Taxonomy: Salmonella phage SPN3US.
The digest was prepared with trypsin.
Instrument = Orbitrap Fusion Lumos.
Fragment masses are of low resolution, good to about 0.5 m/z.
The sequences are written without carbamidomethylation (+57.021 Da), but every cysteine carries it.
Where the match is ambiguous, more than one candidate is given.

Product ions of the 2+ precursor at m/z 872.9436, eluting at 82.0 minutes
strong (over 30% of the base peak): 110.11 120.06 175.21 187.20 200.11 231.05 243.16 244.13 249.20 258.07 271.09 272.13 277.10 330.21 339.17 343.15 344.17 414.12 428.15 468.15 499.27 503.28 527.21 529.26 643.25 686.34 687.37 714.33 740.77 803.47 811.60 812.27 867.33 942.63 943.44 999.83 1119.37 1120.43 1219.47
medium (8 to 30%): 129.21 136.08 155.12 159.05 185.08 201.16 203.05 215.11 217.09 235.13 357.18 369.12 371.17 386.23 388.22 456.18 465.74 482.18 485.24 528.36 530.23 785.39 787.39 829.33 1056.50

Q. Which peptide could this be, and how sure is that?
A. AAGAE[+14.0157]LVGMEDLADQIK
ID confidence: highly likely

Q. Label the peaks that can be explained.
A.
* 200.11 = b3
* 243.16 = a4 or y2-NH3
* 271.09 = b4
* 371.17 = y3-NH3
* 386.23 = a5
* 388.22 = y3
* 414.12 = b5
* 485.24 = y4-H2O
* 499.27 = a6
* 503.28 = y4
* 527.21 = b6
* 785.39 = y7-NH3
* 943.44 = b10
* 1119.37 = y10

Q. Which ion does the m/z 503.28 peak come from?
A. m/z 503.28 represents y4, namely the last 4 residues (DQIK), charge 1+.